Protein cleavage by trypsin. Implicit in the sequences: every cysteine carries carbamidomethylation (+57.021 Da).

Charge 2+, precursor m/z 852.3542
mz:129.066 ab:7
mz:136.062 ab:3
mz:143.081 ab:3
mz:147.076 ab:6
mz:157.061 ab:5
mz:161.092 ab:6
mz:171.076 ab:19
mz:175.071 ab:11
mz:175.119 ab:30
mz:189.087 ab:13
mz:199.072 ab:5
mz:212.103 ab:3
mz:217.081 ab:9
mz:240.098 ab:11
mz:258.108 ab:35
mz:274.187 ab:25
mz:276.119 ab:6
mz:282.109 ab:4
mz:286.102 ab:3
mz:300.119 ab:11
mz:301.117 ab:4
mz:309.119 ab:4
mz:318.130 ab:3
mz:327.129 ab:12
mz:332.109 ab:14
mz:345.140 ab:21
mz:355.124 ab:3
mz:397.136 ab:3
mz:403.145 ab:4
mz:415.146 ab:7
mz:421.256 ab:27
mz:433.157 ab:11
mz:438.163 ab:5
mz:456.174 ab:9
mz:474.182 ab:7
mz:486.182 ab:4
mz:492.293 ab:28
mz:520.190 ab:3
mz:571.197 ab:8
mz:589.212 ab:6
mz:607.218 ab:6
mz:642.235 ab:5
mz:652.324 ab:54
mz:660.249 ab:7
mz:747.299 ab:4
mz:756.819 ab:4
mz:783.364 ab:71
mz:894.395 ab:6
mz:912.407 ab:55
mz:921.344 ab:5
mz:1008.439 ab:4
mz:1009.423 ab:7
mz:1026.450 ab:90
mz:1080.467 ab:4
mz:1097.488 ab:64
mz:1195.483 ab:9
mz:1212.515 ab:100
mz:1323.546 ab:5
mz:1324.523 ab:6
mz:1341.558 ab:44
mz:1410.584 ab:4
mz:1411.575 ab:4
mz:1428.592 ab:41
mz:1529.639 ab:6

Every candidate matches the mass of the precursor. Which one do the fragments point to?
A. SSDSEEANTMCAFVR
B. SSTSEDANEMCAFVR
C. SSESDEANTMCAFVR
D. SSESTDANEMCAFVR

The answer is B, SSTSEDANEMCAFVR.

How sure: 0.99
Fragment assignments:
147.076	a2
157.061	b2-H2O
161.092	internal ST-CO
171.076	internal ST-H2O
175.071	b2
175.119	y1
189.087	internal ST
199.072	internal SE-H2O
217.081	internal SE
258.108	b3-H2O
274.187	y2
276.119	b3
300.119	internal TSE-H2O
301.117	internal DAN
318.130	internal TSE
332.109	internal SED
345.140	b4-H2O
403.145	internal SEDA
421.256	y3
433.157	internal TSED
474.182	b5-H2O
492.293	y4
589.212	b6-H2O
607.218	b6
652.324	y5
660.249	b7-H2O
783.364	y6
894.395	y7-H2O
912.407	y7
921.344	b9
1008.439	y8-H2O
1009.423	y8-NH3
1026.450	y8
1080.467	y9-NH3
1097.488	y9
1195.483	y10-NH3
1212.515	y10
1323.546	y11-H2O
1324.523	y11-NH3
1341.558	y11
1410.584	y12-H2O
1411.575	y12-NH3
1428.592	y12
1529.639	y13